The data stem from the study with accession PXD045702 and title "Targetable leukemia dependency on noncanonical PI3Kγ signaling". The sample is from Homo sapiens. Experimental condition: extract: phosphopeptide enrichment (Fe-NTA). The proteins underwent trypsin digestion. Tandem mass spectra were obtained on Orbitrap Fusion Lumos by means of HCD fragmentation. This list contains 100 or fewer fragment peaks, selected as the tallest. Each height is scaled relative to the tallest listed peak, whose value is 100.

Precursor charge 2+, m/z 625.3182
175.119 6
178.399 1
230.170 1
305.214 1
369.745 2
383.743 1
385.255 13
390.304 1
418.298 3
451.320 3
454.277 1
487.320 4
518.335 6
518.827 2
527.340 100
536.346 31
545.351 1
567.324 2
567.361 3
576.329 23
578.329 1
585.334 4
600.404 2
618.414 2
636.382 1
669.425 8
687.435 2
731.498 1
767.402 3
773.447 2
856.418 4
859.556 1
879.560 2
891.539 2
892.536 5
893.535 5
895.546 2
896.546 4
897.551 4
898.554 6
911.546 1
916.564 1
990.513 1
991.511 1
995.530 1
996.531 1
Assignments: 175.119 = y1 +R; 385.255 = y3 +PL; 418.298 = b1 +[TMTpro]-L; 454.277 = y4-H3PO4; 567.361 = y5-H3PO4; 487.320 = b2-H3PO4; 600.404 = b3-H3PO4; 767.402 = b4-H3PO4; 390.304 = a1; 576.329 = p-H3PO4++; 305.214 = tag ion
Peptide: [TMTpro]-LS[Phospho]LS[Phospho]PLR, 99%
Mods: a TMTpro tag on the N-terminus, phosphorylation on S2 and phosphorylation on S4 | Elemental formula: C43[13C]7H91N11[15N]2O19P2 | Theoretical neutral mass: 1248.6205 Da | Error: +1.1 ppm | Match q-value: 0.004 | Protein: Microtubule-associated protein 1S (MAP1S, Q66K74) | Protein positions: 654-660 | Measured neutral mass: 1248.622 Da